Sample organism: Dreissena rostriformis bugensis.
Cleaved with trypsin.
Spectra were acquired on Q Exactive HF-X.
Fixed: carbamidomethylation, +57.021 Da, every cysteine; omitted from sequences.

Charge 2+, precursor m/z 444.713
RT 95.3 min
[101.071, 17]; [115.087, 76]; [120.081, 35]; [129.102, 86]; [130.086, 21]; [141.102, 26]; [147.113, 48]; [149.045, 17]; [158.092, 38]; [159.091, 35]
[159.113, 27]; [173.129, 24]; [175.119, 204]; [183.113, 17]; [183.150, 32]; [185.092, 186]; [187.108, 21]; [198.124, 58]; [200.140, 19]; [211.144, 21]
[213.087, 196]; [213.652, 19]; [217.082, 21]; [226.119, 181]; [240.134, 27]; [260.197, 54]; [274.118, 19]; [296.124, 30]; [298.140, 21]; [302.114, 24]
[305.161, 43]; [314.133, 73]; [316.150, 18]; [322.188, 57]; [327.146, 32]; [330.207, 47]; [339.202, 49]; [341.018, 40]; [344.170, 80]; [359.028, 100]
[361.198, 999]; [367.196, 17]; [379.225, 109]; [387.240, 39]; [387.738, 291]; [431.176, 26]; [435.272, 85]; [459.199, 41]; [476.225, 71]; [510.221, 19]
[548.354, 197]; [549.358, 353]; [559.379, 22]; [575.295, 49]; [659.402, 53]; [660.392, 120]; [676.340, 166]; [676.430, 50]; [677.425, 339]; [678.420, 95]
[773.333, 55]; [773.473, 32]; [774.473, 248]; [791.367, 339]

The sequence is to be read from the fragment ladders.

The precursor at m/z 444.713, charge 2+, has a neutral mass of 887.411 Da.

Beginning at water plus a proton (19.018), read the y ions from the C-terminus:
y1 175.119: +156.101 = R
y2 361.198: +186.079 = W
y3 476.225: +115.027 = D
y4 575.295: +99.070 = V
y5 676.340: +101.045 = T
y6 791.367: +115.027 = D
Going from the last y ion to the whole peptide (MH+): 97.05 = P

Stepping through the b ions from the N-terminus, beginning from a proton (1.007):
b2 213.087: +212.080 = possibly D + P
b3 314.133: +101.046 = T

The matched peptide reads PDTVDWR and has a calculated mass of 887.414 Da.

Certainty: high, 99%
Ion assignments: 158.09 is y1-NH3, 159.09 is immonium W, 175.12 is y1, 185.09 is a2, 213.09 is b2, 217.08 is internal DT, 274.12 is internal DW-CO, 296.12 is b3-H2O, 298.14 is internal DTV-H2O, 302.11 is internal DW, 314.13 is b3, 316.15 is internal DTV, 344.17 is y2-NH3, 361.20 is y2, 431.18 is internal DTVD, 459.20 is y3-NH3, 476.23 is y3, 510.22 is b5-H2O, 575.30 is y4, 676.34 is y5, 791.37 is y6